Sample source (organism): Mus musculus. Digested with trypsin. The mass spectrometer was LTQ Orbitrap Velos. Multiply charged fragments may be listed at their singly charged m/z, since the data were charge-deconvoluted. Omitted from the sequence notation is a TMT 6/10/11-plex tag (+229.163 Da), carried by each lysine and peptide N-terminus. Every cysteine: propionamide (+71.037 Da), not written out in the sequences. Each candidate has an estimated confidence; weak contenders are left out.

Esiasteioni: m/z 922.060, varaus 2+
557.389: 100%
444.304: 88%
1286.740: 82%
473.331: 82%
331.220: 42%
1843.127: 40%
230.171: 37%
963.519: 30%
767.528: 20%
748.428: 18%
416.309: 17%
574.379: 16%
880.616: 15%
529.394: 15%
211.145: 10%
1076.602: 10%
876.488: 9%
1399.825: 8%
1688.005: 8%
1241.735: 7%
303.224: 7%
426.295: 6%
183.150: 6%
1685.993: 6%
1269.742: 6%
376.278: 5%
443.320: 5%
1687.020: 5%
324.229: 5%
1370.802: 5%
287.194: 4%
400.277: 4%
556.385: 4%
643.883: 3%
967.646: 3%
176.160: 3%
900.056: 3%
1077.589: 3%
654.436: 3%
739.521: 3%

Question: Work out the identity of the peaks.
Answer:
b3: 557.389
b2: 444.304
y9: 1286.740
y2: 473.331
b1: 331.220
p: 1843.127
intact tag: 230.171
y6: 963.519
b5: 767.528
y4: 748.428
a2: 416.309
y3: 574.379
b6: 880.616
a3: 529.394
internal IP: 211.145
y7: 1076.602
y5: 876.488
y10: 1399.825
a1: 303.224
b2-H2O: 426.295
internal IP-CO: 183.150
b9: 1269.742
y1: 376.278
internal IIP: 324.229
b10: 1370.802
b7: 967.646

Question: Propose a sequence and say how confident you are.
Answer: TIIPLISQCTPK
Probability correct: 99%

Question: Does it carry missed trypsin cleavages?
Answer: There are none.

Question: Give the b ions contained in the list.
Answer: b1, b2, b3, b5, b6, b7, b9 and b10.

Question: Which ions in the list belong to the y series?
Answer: y1, y2, y3, y4, y5, y6, y7, y9 and y10.